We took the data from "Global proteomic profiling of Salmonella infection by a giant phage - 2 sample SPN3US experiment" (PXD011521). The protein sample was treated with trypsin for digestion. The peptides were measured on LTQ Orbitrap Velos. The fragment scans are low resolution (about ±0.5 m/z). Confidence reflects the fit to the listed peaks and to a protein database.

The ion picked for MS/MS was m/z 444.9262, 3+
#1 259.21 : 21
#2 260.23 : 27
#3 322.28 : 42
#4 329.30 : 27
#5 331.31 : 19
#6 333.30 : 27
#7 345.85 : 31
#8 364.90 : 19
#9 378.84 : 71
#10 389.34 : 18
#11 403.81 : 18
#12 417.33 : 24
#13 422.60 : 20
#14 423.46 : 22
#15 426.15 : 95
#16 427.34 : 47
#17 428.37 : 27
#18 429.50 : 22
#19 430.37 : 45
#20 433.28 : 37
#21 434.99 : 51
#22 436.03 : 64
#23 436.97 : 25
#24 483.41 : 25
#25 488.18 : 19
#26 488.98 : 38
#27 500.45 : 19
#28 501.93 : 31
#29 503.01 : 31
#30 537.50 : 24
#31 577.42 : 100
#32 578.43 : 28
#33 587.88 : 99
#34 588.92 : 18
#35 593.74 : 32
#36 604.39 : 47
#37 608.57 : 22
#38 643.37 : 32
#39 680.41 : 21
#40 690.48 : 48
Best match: KVTPGC(cam)LFVALK (99%)
Elemental formula: C62H105N15O15S | Monoisotopic mass: 1331.7635 Da | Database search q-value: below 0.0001 | Observed mass: 1331.757 Da
Identified fragments:
mz,ion
260.23,y2
322.28,b6^2
329.30,b3
331.31,y3
345.85,y6^2
378.84,b7^2
430.37,y4
483.41,b5
501.93,b9^2
537.50,b10^2
577.42,y5
578.43,y5+i
643.37,b6
690.48,y6